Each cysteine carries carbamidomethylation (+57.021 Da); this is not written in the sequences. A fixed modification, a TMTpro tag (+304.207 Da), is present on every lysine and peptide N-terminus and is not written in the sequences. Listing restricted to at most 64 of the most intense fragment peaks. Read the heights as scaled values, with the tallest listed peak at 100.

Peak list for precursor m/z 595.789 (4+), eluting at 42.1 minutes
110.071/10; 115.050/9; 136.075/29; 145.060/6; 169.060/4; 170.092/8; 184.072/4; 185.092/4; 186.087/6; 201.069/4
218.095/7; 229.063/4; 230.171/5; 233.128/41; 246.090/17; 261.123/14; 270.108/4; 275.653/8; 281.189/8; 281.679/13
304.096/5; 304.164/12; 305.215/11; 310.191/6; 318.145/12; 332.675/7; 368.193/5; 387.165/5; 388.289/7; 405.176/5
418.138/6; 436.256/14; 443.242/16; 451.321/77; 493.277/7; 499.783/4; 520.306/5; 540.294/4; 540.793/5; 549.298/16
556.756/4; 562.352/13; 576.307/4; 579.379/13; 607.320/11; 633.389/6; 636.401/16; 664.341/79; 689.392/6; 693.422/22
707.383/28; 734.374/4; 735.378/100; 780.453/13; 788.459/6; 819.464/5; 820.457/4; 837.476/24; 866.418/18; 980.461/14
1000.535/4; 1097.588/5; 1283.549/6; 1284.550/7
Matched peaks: 451.32 (y1), 579.38 (y2), 636.40 (y3), 693.42 (y4), 780.45 (y5), 837.48 (y6), 1000.54 (y7), 1097.59 (y8), 549.30 (y8 2+), 436.26 (b1), 493.28 (b2), 607.32 (b4), 664.34 (b5), 735.38 (b6), 866.42 (b7), 980.46 (b8), 1283.55 (b11), 562.35 (y2-NH3), 281.68 (y2-NH3 2+), 310.19 (y3-NH3 2+), 819.46 (y6-H2O), 540.29 (y8-H2O 2+), 707.38 (a6), 115.05 (int. GG), 145.06 (int. GS), 186.09 (int. GQ), 218.10 (int. MN-CO), 233.13 (int. PY-CO), 246.09 (int. MN), 261.12 (int. PY), 270.11 (int. GDP), 304.10 (int. MGD), 318.15 (int. PYG), 405.18 (int. PYGS), 418.14 (int. NMGD), 136.08 (immonium Y), 305.22 (whole tag), 540.79 (y8-H2O 2+ M+1), 1284.55 (b11 M+1)
Hits:
1) MGGGGAMNMGDPYGSGGQK	almost certain
Matched intensity: 82%; Bond coverage: 15 of 18; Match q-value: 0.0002; Taxon: Homo sapiens; Neutral mass: 2379.127 Da

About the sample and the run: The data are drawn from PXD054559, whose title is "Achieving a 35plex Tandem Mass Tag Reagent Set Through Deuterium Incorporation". Source species: Homo sapiens. Sample conditions: material: cells. enzyme=trypsin. Fragmentation mode: HCD.